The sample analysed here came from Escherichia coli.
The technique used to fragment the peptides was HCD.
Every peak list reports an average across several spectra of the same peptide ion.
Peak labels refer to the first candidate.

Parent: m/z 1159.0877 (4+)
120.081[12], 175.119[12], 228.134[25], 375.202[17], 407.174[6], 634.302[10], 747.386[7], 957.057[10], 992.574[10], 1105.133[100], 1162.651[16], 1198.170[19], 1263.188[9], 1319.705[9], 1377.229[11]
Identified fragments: 1105.133: y20++, 228.134: b2, 1198.170: y22++, 375.202: b3, 1162.651: y21++, 120.081: immonium F, 175.119: y1, 957.057: y17++, 992.574: y18++, 634.302: b5, 1319.705: y24++, 747.386: b6, 407.174: int FMQ
Peptide matches:
- INFMQIAAGFGLETC(cam)DLNNEADPQASLQEIINRPGPALIHVR	fairly confident, 90%
Modified residues: carbamidomethylation on C15
Calculated mass: 4632.3217 Da
Explained intensity: 92%
Protein: Acetolactate synthase isozyme 1 large subunit (ilvB, P08142)
Location: 498-539
Order not fixed by the main ion series: I1-N2, M4-Q5, A7-N18, N19-E20, P23-Q24, S26-V41